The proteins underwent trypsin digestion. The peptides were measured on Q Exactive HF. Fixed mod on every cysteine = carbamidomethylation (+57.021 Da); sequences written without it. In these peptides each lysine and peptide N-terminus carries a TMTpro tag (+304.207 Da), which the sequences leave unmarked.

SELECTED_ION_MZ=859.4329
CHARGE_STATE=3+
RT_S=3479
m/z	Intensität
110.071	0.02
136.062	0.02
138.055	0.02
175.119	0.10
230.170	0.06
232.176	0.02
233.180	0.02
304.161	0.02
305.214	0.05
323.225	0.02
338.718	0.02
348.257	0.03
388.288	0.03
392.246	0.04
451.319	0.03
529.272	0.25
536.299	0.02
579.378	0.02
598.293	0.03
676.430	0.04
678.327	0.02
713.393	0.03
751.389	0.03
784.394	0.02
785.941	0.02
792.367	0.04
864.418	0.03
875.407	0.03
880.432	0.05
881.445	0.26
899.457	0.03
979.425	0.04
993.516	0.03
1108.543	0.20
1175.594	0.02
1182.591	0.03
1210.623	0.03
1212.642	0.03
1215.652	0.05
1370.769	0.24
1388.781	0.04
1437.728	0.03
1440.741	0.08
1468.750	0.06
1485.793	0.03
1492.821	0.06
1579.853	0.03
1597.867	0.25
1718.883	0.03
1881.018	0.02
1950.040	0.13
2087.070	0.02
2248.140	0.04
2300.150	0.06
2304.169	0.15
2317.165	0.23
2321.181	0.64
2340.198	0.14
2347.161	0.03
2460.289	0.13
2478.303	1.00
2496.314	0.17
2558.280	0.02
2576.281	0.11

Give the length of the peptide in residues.
Number of residues: 18.

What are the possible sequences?
1. SGSSQELDGKPSVS(ph)PQER (very strong)

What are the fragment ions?
* 175.119 = y1
* 304.161 = y2
* 529.272 = y4
* 979.425 = y8
* 1468.750 = y10
* 392.246 = b1
* 536.299 = b3
* 751.389 = b5
* 880.432 = b6
* 993.516 = b7
* 1108.543 = b8
* 1597.867 = b10
* 1881.018 = b13
* 598.293 = y5-98
* 784.394 = y7-98
* 881.445 = y8-98
* 1370.769 = y10-98
* 1485.793 = y11-98
* 2087.070 = y17-98
* 1579.853 = b10-18
* 1950.040 = b14-98
* 2576.281 = precursor
* 305.214 = cleaved tag